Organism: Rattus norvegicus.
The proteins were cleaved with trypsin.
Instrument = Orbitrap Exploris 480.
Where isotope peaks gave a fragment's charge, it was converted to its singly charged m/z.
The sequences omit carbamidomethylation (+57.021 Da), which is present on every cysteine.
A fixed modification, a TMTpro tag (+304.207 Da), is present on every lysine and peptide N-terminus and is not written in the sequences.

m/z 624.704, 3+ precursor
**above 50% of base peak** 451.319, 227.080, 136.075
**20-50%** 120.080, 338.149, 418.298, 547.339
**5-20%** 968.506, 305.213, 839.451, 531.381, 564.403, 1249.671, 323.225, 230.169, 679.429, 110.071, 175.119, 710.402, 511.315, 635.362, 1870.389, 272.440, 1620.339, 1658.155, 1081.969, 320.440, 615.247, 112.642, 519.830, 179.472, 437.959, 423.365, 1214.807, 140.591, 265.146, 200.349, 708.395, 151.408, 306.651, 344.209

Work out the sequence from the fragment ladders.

In neutral form, the 3+ precursor at m/z 624.704 has a mass of 1871.090 Da.

The y series goes from the C-terminus, and its starting value is water plus a proton (19.018):
y1 451.319: +432.301 = K(+304.21)
y2 564.403: +113.084 = L/I
y3 679.429: +115.026 = D
Delta (MH+ - last y): 1192.67 = a gap, left open

b ladder, starting at 1.007 for a proton, read from the N-terminus:
b1 418.298: +417.291 = L/I with the terminal +304.21
b2 547.339: +129.041 = E
b3 710.402: +163.063 = Y
b4 839.451: +129.049 = E

Joining the ladders at b 839.451 and y 679.429: 354.22 = a gap, left open

Putting the steps together: LEYE<354.22>DLK. This is not a full sequence. L = Leu or Ile.

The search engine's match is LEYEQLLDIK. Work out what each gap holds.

QLL weighs 354.227, for the gap of 354.22.
Peptide mass: 1871.090 Da (calculated).

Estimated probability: 99%
Assignments: Y immonium (136.075), intact tag (305.213), b1 (418.298), y1 (451.319), b2 (547.339), y2 (564.403), y3 (679.429), b3 (710.402), b4 (839.451)